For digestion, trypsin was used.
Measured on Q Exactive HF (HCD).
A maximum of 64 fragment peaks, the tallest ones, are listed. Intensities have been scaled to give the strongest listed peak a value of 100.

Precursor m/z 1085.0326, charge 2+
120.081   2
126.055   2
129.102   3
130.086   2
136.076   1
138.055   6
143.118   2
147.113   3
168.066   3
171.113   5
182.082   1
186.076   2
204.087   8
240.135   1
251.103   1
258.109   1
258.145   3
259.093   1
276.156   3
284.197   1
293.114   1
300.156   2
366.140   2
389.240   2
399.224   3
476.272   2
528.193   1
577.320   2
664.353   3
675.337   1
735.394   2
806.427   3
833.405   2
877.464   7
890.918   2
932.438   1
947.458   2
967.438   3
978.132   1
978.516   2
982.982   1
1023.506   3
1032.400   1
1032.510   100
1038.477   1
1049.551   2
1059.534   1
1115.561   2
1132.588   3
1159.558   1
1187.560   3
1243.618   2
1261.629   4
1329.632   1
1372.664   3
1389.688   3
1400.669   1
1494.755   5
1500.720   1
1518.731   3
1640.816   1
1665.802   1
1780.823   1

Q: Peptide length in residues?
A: Its length is 20 residues.

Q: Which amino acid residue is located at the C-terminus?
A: That is lysine (K).

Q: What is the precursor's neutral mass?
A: Take the m/z, subtract 1.00728, multiply what remains by 2, and you get 2168.051 Da.

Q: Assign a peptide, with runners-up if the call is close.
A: VALDFEQEMQTAAASTSLEK (high)

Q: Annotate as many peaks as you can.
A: {"y_9": 877.46, "b_2": 171.11, "y_1-H2O": 129.10, "y_1": 147.11, "y_6": 664.35, "y_8": 806.43, "b_4": 399.22, "y_2": 276.16, "y_2-H2O": 258.15, "a_2": 143.12, "y_7": 735.39, "y_4": 476.27, "int ALD": 300.16, "y_1-NH3": 130.09, "y_10": 978.52, "imm F": 120.08, "y_3": 389.24, "y_5": 577.32, "b_17": 1780.82, "b_6": 675.34, "b_8": 932.44, "b_3": 284.20}

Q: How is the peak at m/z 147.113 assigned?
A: The m/z 147.113 peak is y_1, meaning the last residue (K), charge 1+.